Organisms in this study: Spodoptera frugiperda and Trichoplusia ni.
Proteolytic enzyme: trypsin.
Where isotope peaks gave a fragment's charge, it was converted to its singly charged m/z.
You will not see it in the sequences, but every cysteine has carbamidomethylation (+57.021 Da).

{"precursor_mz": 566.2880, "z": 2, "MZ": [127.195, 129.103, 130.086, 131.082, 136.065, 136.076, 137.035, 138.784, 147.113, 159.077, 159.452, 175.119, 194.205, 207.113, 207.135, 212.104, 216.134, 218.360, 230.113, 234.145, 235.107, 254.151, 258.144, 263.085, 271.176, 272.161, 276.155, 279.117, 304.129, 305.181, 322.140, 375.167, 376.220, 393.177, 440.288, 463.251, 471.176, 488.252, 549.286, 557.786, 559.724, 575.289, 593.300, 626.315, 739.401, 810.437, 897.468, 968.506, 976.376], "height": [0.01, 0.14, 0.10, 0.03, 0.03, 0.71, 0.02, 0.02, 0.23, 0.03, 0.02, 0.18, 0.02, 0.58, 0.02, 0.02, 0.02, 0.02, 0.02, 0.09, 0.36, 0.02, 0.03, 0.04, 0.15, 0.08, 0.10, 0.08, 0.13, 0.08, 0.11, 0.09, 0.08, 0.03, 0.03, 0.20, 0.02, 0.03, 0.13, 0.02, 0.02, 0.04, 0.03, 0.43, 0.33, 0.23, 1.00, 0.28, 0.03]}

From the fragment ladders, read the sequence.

Charge 2+ and m/z 566.2880 put the neutral mass of the precursor at 1130.561 Da.

y ladder, read from the C-terminal end, beginning with water plus a proton (19.018):
y1 147.113: +128.095 = K
y2 234.145: +87.032 = S
y3 305.181: +71.036 = A
y4 376.220: +71.039 = A
y5 463.251: +87.031 = S
y6 626.315: +163.064 = Y
y7 739.401: +113.086 = L/I
y8 810.437: +71.036 = A
y9 897.468: +87.031 = S
y10 968.506: +71.038 = A
From the final y ion to the whole peptide (MH+): 163.06 = Y

b series, reading in from the N-terminus, initial value a proton (1.007):
b2 235.107: +234.100 = possibly A + Y, or F + S, or H + P (order not shown)
b3 322.140: +87.033 = S
b4 393.177: +71.037 = A

Peptide match YASALYSAASK; calc. mass 1130.561 Da. The steps do not tell L from I, so the letters chosen there are not shown by the ladders.

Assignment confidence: 99%
Annotated peaks: 897.47 -> y9, 136.08 -> Y immonium, 207.11 -> a2, 626.32 -> y6, 235.11 -> b2, 739.40 -> y7, 968.51 -> y10, 810.44 -> y8, 147.11 -> y1, 463.25 -> y5, 129.10 -> y1-H2O, 304.13 -> b3-H2O, 322.14 -> b3, 130.09 -> y1-NH3, 234.15 -> y2, 375.17 -> b4-H2O, 376.22 -> y4, 305.18 -> y3, 272.16 -> SAL internal, 488.25 -> b5-H2O, 131.08 -> AS-CO internal, 159.08 -> AS internal, 393.18 -> b4, 254.15 -> SAL-H2O internal, 212.10 -> ASA-H2O internal, 230.11 -> ASA internal, 216.13 -> y2-H2O